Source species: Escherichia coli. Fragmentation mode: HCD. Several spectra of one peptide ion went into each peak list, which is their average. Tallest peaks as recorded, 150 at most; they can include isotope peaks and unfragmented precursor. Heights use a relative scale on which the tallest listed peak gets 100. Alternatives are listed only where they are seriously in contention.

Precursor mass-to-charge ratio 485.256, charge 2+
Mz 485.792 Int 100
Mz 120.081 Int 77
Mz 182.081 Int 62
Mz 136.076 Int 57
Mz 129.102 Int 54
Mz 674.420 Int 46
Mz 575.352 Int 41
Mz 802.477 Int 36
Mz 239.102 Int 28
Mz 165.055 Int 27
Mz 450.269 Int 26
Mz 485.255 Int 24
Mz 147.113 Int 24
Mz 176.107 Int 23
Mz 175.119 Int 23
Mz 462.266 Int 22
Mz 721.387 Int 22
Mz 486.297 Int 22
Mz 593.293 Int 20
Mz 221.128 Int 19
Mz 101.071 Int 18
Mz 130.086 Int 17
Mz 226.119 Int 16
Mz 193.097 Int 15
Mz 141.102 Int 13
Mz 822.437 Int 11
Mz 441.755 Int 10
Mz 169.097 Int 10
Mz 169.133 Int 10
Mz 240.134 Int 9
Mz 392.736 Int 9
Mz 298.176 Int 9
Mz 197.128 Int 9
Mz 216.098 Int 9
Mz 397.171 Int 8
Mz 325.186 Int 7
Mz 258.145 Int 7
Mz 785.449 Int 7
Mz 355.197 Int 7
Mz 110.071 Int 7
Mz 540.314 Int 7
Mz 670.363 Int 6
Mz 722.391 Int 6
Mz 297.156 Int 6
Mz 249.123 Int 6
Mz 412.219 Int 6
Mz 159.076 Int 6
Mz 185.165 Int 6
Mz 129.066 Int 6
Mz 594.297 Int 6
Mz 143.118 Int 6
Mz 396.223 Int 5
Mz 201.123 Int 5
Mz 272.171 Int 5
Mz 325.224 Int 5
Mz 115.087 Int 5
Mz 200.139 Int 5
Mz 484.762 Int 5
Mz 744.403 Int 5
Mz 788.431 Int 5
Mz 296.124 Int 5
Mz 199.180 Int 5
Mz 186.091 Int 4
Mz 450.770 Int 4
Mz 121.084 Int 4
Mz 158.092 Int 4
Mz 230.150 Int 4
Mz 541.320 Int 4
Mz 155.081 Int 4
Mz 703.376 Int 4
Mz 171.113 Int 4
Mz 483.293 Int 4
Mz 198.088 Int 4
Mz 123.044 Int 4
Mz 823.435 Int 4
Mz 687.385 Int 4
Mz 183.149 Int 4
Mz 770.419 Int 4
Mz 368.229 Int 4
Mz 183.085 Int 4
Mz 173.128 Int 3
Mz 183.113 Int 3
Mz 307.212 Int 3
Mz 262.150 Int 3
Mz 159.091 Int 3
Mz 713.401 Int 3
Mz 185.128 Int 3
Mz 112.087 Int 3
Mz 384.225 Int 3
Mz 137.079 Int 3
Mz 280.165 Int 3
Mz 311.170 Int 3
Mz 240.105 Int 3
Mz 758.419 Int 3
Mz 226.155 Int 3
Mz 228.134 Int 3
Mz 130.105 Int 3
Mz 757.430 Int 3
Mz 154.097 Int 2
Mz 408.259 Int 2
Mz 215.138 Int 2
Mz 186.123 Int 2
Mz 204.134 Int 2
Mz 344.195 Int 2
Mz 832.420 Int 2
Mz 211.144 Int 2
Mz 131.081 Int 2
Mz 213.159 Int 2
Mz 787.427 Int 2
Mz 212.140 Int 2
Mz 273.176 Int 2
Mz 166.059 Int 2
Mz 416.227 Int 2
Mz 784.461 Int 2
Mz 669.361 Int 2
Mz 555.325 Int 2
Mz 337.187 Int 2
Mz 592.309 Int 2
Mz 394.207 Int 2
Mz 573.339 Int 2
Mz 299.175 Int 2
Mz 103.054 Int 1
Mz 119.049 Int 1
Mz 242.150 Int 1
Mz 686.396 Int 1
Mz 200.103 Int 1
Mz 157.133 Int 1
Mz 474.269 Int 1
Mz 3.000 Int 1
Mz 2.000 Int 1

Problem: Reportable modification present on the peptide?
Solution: Negative.

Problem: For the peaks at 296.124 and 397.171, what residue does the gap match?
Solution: The spacing of 101.047 matches threonine (T), whose residue mass is 101.048.

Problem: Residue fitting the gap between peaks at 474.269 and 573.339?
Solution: The separation is 99.070, consistent with valine (V) at residue mass 99.068.

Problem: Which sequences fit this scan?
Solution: FTKPVTGGY
Confidence: near certain, 99%
Next best: n/a

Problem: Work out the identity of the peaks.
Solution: y1+ (182.081) | y2+ (239.102) | y3+ (296.124) | y4+ (397.171) | y6+ (593.293) | y7+ (721.387) | y8+ (822.437) | b2+ (249.123) | b4+ (474.269) | b5+ (573.339) | b8+ (788.431) | y7-H2O+ (703.376) | b5-H2O+ (555.325) | b7-H2O+ (713.401) | b8-H2O+ (770.419) | a2+ (221.128) | parent++ (485.255) | internal TGG-H2O (198.088) | internal TGG (216.098) | internal VTG-H2O (240.134) | internal VTG (258.145) | internal PVT-H2O (280.165) | internal PVT (298.176) | internal KPV (325.224) | internal PVTG (355.197) | internal PVTGG (412.219) | immonium F (120.081) | immonium Y (136.076) | immonium F isotope (121.084) | immonium Y isotope (137.079) | y1+ isotope (183.085) | y2+ isotope (240.105) | internal PVT isotope (299.175) | y6+ isotope (594.297) | y7+ isotope (722.391) | y8+ isotope (823.435)

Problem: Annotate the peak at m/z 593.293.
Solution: Peak m/z 593.293 -> y6+: the last 6 residues (PVTGGY), charge 1+.